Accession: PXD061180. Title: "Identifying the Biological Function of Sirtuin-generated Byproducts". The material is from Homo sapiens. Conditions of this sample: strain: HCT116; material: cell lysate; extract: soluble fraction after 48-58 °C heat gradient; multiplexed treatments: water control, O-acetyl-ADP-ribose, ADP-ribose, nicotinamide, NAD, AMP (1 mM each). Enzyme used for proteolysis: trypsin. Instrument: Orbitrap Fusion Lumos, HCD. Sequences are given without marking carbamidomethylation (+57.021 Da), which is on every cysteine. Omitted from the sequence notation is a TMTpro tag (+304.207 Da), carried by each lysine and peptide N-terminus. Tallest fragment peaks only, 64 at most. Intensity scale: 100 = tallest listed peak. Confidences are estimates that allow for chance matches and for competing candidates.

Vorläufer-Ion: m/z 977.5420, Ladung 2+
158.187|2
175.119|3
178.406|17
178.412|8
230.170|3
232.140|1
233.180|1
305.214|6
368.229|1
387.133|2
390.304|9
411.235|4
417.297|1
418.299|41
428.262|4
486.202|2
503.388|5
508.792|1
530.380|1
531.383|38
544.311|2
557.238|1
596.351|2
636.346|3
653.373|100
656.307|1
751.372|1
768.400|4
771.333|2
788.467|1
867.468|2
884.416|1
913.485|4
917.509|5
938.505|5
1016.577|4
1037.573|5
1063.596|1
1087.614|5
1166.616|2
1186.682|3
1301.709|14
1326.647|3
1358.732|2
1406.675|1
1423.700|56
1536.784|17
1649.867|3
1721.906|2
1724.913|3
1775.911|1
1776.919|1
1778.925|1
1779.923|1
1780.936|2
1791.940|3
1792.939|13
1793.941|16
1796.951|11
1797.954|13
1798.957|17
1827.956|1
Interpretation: LLPCEVAVDGPAPVGR (99%)
Precursor mass error: +0.8 ppm | Bond coverage: 13 of 15 | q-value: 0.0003 | Precursor neutral mass: 1953.069 Da | Termini: one end was not made by the enzyme | Residues the ladder does not order: P11-A12, P13-V14
Peak assignments: y1 = 175.12; y2 = 232.14; cleaved tag = 305.21; int(PCE) = 387.13; a1 = 390.30; y4-17 = 411.24; b1 = 418.30; y4 = 428.26; int(PCEV) = 486.20; a2 = 503.39; b2 = 531.38; int(PCEVA) = 557.24; y6 = 596.35; y7-17 = 636.35; y7 = 653.37; int(PCEVAV) = 656.31; y8-17 = 751.37; y8 = 768.40; b4 = 788.47; y9 = 867.47; b5 = 917.51; y10 = 938.51; b6 = 1016.58; y11 = 1037.57; b7 = 1087.61; y12 = 1166.62; b8 = 1186.68; b9 = 1301.71; y13 = 1326.65; b10 = 1358.73; y14-17 = 1406.68; y14 = 1423.70; y15 = 1536.78